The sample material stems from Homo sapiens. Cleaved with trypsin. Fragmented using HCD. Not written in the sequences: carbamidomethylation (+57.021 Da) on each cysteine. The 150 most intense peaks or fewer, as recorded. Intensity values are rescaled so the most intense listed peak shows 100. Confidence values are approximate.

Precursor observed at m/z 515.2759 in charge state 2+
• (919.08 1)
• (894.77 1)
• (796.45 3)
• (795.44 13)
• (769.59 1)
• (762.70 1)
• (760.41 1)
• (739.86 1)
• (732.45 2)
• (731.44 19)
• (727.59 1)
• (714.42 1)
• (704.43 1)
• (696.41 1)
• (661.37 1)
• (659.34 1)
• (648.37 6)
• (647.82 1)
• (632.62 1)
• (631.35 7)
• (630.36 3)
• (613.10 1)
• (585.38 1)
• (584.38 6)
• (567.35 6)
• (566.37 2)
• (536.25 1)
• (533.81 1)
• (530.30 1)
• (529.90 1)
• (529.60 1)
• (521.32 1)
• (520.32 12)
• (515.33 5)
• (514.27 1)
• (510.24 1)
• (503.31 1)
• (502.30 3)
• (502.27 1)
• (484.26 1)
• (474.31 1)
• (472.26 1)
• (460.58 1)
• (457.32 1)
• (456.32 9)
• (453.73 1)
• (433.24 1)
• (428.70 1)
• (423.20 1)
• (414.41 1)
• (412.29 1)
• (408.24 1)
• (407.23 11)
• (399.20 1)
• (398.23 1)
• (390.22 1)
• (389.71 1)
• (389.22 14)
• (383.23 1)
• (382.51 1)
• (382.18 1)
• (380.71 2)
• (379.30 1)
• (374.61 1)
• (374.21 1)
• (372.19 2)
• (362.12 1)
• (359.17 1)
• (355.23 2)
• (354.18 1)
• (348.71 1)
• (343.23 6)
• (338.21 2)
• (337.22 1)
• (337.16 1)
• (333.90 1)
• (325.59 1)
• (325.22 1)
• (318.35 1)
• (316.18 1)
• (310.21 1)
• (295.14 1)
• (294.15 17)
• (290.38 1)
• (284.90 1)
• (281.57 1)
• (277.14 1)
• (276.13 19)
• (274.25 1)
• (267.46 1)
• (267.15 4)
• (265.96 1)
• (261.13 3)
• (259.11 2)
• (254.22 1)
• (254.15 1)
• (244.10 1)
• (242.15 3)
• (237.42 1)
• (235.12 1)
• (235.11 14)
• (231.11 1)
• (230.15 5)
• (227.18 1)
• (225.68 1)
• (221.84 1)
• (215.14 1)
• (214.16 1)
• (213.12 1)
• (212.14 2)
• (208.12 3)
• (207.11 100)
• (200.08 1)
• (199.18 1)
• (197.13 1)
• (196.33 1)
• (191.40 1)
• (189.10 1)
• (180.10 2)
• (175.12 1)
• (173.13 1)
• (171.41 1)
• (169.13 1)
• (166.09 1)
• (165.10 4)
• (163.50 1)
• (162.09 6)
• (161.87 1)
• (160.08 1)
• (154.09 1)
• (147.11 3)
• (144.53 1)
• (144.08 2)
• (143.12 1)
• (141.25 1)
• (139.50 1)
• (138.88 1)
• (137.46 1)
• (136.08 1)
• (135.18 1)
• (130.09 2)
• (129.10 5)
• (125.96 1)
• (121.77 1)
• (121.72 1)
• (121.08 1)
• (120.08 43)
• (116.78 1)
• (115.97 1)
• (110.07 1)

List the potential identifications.
SFFQLLM[+15.9949]K, probability 99%

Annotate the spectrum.
immonium F at 120.08, immonium F isotope at 121.08, y1-H2O at 129.10, y1-NH3 at 130.09, y1 at 147.11, internal-LL-CO at 199.18, a2 at 207.11, a2 isotope at 208.12, internal-QL-CO at 214.16, internal-LL at 227.18, y2-CH4SO at 230.15, b2 at 235.11, internal-QL at 242.15, internal-LM[+15.9949] at 261.13, internal-FF-CO at 267.15, internal-FQ at 276.13, internal-FQ isotope at 277.14, y2 at 294.15, internal-FF at 295.14, y5-NH3++ at 316.18, y3-CH4SO at 343.23, a3 at 354.18, internal-QLL at 355.23, internal-LLM[+15.9949] at 374.21, b3 at 382.18, internal-FQL at 389.22, y6-NH3++ at 389.71, internal-FQL isotope at 390.22, y6++ at 398.23, y3 at 407.23, y3 isotope at 408.24, internal-FFQ at 423.20, y4-CH4SO at 456.32, y4-CH4SO isotope at 457.32, internal-QLLM[+15.9949] at 502.27, y4-H2O at 502.30, y4-H2O isotope at 503.31, b4 at 510.24, y4 at 520.32, y4 isotope at 521.32, y5-CH4SO at 584.38, y5-CH4SO isotope at 585.38, y5-NH3 at 631.35, y5 at 648.37, y6-CH4SO at 731.44, y6-CH4SO isotope at 732.45, y6 at 795.44, y6 isotope at 796.45

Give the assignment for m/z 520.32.
That's y4 at m/z 520.32, in other words the last 4 residues (LLMK), charge 1+.

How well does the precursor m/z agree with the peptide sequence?
m/z (calc) = 515.2755; error = +0.7 ppm.